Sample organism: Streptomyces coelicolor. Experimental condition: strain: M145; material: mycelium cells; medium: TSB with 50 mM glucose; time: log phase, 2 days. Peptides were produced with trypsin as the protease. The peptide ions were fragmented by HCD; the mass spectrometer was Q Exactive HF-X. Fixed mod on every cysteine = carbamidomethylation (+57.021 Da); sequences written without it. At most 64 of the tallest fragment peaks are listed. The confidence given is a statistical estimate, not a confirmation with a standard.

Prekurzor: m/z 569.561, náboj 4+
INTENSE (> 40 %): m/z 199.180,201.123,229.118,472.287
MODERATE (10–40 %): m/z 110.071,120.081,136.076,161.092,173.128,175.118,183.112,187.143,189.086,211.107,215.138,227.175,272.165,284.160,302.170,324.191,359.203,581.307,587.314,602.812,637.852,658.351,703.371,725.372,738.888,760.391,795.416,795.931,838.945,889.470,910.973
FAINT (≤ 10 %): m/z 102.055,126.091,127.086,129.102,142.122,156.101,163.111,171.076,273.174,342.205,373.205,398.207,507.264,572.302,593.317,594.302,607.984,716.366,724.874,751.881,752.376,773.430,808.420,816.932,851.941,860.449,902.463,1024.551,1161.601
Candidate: not identified